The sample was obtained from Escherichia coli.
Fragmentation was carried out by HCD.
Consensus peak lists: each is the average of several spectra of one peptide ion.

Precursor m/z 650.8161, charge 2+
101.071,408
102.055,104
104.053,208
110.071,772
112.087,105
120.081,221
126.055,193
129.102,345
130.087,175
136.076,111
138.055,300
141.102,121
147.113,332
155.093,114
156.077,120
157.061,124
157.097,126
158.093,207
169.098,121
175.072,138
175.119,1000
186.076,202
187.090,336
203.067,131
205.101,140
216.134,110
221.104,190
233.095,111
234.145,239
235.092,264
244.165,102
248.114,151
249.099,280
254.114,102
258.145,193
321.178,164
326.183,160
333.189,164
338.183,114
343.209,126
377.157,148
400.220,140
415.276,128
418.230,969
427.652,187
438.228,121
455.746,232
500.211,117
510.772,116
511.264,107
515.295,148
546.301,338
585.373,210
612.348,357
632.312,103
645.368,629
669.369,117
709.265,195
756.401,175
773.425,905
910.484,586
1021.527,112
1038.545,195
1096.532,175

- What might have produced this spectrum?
    MMQHQVNVSAR (confidence 0.99)

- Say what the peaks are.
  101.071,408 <imm Q>
102.055,104 <?>
104.053,208 <imm M>
110.071,772 <imm H>
112.087,105 <imm R-NH3>
120.081,221 <?>
126.055,193 <?>
129.102,345 <?>
130.087,175 <?>
136.076,111 <?>
138.055,300 <?>
141.102,121 <?>
147.113,332 <?>
155.093,114 <?>
156.077,120 <?>
157.061,124 <?>
157.097,126 <?>
158.093,207 <y1-NH3>
169.098,121 <?>
175.072,138 <?>
175.119,1000 <y1>
186.076,202 <?>
187.090,336 <?>
203.067,131 <?>
205.101,140 <?>
216.134,110 <?>
221.104,190 <?>
233.095,111 <?>
234.145,239 <?>
235.092,264 <a2>
244.165,102 <?>
248.114,151 <?>
249.099,280 <?>
254.114,102 <?>
258.145,193 <int. VSA>
321.178,164 <?>
326.183,160 <?>
333.189,164 <y3>
338.183,114 <?>
343.209,126 <?>
377.157,148 <?>
400.220,140 <int. VNVS>
415.276,128 <?>
418.230,969 <?>
427.652,187 <?>
438.228,121 <?>
455.746,232 <y8^2>
500.211,117 <?>
510.772,116 <y9-H2O^2>
511.264,107 <y9-NH3^2>
515.295,148 <?>
546.301,338 <y5>
585.373,210 <?>
612.348,357 <?>
632.312,103 <?>
645.368,629 <y6>
669.369,117 <?>
709.265,195 <?>
756.401,175 <y7-NH3>
773.425,905 <y7>
910.484,586 <y8>
1021.527,112 <y9-NH3>
1038.545,195 <y9>
1096.532,175 <?>